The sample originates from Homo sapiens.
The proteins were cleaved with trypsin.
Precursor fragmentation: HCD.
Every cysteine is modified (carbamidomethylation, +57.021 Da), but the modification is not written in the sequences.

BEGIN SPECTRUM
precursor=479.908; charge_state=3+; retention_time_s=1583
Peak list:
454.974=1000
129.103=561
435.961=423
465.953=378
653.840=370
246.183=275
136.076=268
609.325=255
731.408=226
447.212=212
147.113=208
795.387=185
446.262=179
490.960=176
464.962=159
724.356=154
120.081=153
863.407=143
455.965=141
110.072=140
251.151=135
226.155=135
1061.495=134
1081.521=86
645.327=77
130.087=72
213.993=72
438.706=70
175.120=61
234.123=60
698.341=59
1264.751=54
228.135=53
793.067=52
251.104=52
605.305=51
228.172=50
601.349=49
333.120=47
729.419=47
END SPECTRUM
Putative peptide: MPKGTQADYAEVK
Reliability: firm
Elemental formula: C62H100N16O21S
Monoisotopic mass: 1436.6970 Da
Explained intensity: 40%
Cleavages seen: 9 of 12
Species: Homo sapiens
Observed mass: 1436.702 Da
Stretches of unproven order: G4-Q6, A10-E11
Peak assignments: 129.10: y1-H2O, 130.09: y1-NH3, 136.08: immonium Y, 147.11: y1, 228.17: y2-H2O, 246.18: y2, 446.26: y4, 605.31: y11^2, 609.33: y5, 645.33: y12-NH3^2, 653.84: y12^2, 724.36: y6, 795.39: y7, 1081.52: y10